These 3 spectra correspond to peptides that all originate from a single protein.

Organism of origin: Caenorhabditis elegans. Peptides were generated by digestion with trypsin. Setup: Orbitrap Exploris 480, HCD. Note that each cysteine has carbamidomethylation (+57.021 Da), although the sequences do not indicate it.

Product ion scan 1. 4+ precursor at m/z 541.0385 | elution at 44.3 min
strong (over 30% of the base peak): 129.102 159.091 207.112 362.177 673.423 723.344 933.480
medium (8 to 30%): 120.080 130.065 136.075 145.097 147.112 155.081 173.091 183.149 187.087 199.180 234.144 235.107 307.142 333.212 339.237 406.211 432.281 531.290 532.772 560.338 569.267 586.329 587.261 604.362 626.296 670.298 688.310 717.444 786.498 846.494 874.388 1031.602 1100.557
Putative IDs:
- KEEAETWLIKPLPGYVCK, probability 99%
Fragment assignments: 129.102 y1-H2O; 136.075 immonium Y; 147.112 y1; 155.081 int. PG; 159.091 immonium W; 307.142 y2; 339.237 int. IKP; 362.177 y6^2; 406.211 y3; 531.290 y9^2; 569.267 y4; 587.261 b5; 626.296 y5; 670.298 b6-H2O; 688.310 b6; 723.344 y6; 874.388 b7; 933.480 y8; 1100.557 b9

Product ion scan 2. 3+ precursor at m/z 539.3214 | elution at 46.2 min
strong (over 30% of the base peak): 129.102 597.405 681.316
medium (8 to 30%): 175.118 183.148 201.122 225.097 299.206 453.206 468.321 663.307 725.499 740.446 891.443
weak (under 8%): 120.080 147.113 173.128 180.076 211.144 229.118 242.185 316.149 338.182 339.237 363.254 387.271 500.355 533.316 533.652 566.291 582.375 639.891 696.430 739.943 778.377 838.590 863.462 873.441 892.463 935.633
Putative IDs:
- HSIDLDPLKPIVLR, probability 99%
Fragment assignments: 173.128 int. SI-CO; 175.118 y1; 183.148 int. PL-CO; 201.122 int. SI; 211.144 int. PL; 225.097 b2; 229.118 int. ID; 242.185 int. LK; 299.206 y5^2; 316.149 int. SID; 338.182 b3; 339.237 int. PLK; 363.254 y6^2; 387.271 y3; 453.206 b4; 468.321 y8^2; 500.355 y4; 533.316 prec-H2O^3; 533.652 prec-H2O^3 isotope; 566.291 b5; 582.375 y10^2; 597.405 y5; 639.891 y11^2; 663.307 b6-H2O; 681.316 b6; 696.430 y12^2; 725.499 y6; 739.943 y13^2; 740.446 y13^2 isotope; 778.377 b7; 838.590 y7; 863.462 a8; 873.441 b8-H2O; 891.443 b8; 935.633 y8

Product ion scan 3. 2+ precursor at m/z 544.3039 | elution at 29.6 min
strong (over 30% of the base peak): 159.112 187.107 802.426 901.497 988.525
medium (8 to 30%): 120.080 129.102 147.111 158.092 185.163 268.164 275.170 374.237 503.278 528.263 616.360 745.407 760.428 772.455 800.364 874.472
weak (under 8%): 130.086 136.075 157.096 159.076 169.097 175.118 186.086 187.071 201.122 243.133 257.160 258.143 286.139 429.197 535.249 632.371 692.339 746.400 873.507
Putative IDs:
- VSVGELEVQK, probability 99%
Fragment assignments: 129.102 y1-H2O; 130.086 y1-NH3; 147.111 y1; 157.096 int. VG; 159.076 int. GE-CO; 159.112 a2; 169.097 b2-H2O; 187.071 int. GE; 187.107 b2; 243.133 int. EL; 257.160 y2-H2O; 258.143 y2-NH3; 268.164 b3-H2O; 275.170 y2; 286.139 int. VGE; 374.237 y3; 429.197 int. GELE; 503.278 y4; 616.360 y5; 745.407 y6; 802.426 y7; 901.497 y8; 988.525 y9

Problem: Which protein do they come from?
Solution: PIH1 N-terminal domain-containing protein (CELE_F32D8.4, Q19965).

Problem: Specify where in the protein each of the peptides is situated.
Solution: KEEAETWLIKPLPGYVCK (8-25), HSIDLDPLKPIVLR (135-148), VSVGELEVQK (151-160).

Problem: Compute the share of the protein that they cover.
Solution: The protein has 291 residues and they cover 42 of them (14%).